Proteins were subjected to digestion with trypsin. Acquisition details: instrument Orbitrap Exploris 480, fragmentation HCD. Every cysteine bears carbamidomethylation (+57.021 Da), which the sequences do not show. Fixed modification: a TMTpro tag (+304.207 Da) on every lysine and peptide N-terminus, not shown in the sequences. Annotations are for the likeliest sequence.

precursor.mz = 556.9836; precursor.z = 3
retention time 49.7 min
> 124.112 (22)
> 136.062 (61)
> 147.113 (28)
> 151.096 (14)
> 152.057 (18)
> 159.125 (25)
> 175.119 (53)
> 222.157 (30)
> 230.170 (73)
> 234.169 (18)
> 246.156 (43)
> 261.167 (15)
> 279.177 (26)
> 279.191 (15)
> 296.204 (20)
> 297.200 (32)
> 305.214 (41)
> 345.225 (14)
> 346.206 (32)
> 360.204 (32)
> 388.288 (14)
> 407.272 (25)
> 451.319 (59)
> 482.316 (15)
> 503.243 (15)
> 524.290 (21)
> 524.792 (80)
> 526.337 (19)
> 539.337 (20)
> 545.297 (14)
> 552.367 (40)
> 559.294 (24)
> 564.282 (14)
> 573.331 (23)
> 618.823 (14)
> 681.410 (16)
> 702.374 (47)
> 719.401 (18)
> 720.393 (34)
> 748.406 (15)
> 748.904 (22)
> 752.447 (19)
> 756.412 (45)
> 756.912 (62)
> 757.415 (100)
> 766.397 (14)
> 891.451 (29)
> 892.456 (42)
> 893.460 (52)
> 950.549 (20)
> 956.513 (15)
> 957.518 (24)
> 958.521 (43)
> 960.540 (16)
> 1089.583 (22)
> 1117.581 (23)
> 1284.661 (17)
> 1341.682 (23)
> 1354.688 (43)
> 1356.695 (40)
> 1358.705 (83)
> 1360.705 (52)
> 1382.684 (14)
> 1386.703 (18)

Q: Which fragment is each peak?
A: 305.214: intact tag, 360.204: b3^2+, 451.319: y1, 552.367: y2, 559.294: b7^2+, 573.331: b2-NH3, 681.410: y3, 702.374: b3-NH3, 719.401: b3, 752.447: y4, 950.549: y6, 1089.583: a7, 1117.581: b7

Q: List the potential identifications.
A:
- REEPTAETK - 0.99

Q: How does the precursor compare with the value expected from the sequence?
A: The m/z should be 556.9853 in theory, so the error is -3.0 ppm.